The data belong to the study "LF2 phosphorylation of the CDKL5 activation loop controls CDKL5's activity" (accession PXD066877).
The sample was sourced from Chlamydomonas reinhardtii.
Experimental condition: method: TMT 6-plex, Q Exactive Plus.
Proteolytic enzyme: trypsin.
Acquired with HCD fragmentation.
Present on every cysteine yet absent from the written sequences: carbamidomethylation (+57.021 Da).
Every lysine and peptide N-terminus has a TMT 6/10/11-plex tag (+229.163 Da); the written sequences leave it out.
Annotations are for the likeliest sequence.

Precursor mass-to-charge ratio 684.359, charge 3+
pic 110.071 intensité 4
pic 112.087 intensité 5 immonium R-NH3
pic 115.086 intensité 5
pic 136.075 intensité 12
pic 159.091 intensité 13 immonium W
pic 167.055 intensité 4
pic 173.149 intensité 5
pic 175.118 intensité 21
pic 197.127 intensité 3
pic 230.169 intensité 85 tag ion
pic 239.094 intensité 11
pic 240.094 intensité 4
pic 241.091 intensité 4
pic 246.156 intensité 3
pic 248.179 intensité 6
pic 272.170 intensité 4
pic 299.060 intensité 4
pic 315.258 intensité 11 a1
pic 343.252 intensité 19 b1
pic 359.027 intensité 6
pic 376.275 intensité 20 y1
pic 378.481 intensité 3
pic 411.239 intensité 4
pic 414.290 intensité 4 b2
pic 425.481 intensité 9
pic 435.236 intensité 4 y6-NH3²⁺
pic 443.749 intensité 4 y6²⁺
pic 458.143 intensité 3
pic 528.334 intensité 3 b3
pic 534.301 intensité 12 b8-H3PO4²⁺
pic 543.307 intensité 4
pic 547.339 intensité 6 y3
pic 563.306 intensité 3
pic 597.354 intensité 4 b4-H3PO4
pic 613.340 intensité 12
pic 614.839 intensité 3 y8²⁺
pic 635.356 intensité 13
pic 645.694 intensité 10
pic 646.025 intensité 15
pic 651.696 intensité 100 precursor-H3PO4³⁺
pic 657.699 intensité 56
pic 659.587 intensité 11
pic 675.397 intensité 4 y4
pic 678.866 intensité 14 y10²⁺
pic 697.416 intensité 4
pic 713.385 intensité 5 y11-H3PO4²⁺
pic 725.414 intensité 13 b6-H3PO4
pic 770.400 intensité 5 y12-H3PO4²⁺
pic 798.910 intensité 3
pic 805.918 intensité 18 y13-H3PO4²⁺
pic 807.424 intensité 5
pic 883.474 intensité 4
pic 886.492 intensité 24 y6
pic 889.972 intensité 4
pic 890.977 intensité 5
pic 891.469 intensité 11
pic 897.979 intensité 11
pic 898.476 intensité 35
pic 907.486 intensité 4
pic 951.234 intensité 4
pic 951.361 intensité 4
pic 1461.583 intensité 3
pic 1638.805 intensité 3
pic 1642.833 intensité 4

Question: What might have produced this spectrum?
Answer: LANS(+79.97)GAWRPNQGNK, 0.99

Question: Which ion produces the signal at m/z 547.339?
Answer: At m/z 547.339: y3, corresponding to the last 3 residues (GNK), charge 1+.

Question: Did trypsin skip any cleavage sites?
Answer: No.

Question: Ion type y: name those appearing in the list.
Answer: y1, y3, y4, y6, y8 and y10.